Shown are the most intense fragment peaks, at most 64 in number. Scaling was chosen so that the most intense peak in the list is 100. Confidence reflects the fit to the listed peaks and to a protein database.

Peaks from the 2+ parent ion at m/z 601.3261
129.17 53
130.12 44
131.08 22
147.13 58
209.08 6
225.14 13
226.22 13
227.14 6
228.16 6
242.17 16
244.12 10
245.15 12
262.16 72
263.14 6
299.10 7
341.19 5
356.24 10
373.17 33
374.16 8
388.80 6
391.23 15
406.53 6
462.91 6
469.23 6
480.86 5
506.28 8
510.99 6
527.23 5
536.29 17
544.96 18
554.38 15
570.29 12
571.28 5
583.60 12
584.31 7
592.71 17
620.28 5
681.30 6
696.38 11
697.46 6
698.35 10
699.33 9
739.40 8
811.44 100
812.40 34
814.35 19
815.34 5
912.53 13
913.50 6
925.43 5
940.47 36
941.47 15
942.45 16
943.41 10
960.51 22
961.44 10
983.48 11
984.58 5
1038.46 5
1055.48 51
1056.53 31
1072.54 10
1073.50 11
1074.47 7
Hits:
* KLNDIDEK(ac)GK 98%
PTMs: acetylation on K8
Monoisotopic mass: 1200.6350 Da
Intensity explained: 44%
Cleavages seen: 5 of 9
Precursor neutral mass: 1200.638 Da
Order not fixed by the main ion series: D4-I5, D6-G9
Annotation:
mz,ion
147.13,y(1)
960.51,y(8)
480.86,y(8)^2
1073.50,y(9)
242.17,b(2)
356.24,b(3)
584.31,b(5)
1055.48,b(9)
129.17,y(1)-H2O
942.45,y(8)-H2O
225.14,b(2)-NH3
681.30,b(6)-H2O
811.44,b(7)-NH3
1038.46,b(9)-NH3
812.40,b(7)-NH3 M+1
943.41,y(8)-H2O M+1
961.44,y(8) M+1
1056.53,b(9) M+1
1074.47,y(9) M+1

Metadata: Derived from Mus musculus. The mass spectrometer was Orbitrap Fusion Lumos. Fragment masses are of low resolution, good to about 0.5 m/z.